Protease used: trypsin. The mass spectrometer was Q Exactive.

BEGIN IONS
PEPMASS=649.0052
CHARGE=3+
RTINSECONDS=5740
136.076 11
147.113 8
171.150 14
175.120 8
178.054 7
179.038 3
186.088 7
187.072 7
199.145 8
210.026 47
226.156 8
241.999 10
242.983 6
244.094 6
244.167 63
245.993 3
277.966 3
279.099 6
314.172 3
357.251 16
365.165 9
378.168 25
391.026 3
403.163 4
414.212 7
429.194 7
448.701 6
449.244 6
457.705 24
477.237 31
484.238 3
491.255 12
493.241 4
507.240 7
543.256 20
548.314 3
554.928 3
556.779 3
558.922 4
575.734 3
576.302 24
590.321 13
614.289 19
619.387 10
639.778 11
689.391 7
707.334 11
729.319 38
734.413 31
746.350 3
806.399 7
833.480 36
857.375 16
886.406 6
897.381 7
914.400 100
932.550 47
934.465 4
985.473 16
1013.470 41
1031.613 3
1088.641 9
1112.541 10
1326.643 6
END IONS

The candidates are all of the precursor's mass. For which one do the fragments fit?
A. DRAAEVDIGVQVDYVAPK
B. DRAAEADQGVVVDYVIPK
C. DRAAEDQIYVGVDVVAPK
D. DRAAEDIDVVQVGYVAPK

Pick B, DRAAEADQGVVVDYVIPK.

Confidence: almost certain
Annotated peaks: [(914.400, "b9"), (244.167, "y2"), (932.550, "y8"), (1013.470, "b10"), (729.319, "b7"), (833.480, "y7"), (477.237, "internal VVDY"), (734.413, "y6"), (378.168, "internal VDY"), (457.705, "b9²⁺"), (543.256, "b5"), (614.289, "b6"), (357.251, "y3"), (857.375, "b8"), (985.473, "a10"), (171.150, "internal VV-CO"), (491.255, "internal DYVI"), (136.076, "immonium Y"), (1112.541, "b11"), (619.387, "y5"), (1088.641, "y10"), (365.165, "b7²⁺"), (147.113, "y1"), (199.145, "internal VV"), (226.156, "y2-H2O"), (186.088, "internal QG"), (429.194, "b8²⁺"), (507.240, "b10²⁺"), (187.072, "internal AD"), (897.381, "b9-NH3"), (414.212, "b4"), (886.406, "a9"), (448.701, "b9-H2O²⁺"), (279.099, "internal DY"), (1326.643, "b13"), (244.094, "internal DQ"), (314.172, "internal VVD"), (556.779, "b11²⁺"), (1031.613, "y9")]